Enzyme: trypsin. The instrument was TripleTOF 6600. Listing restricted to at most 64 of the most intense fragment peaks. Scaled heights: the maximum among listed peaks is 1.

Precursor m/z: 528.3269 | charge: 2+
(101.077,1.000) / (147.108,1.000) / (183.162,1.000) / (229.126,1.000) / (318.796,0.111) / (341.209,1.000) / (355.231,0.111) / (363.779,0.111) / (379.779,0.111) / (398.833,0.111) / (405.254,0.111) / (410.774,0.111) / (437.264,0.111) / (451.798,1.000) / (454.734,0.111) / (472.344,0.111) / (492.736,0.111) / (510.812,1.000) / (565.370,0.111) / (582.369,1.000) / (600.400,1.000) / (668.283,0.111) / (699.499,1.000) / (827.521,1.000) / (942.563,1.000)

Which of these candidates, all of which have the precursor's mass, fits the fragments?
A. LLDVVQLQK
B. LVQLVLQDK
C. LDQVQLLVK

Selected: C, LDQVQLLVK. The matched b and y ions number 2 for A, 3 for B and 7 for C.

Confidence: 99%
Peaks accounted for: {"147.108": "y1", "229.126": "b2", "341.209": "int(VQL)", "355.231": "int(QLL)", "472.344": "y4", "600.400": "y5", "699.499": "y6", "827.521": "y7", "942.563": "y8"}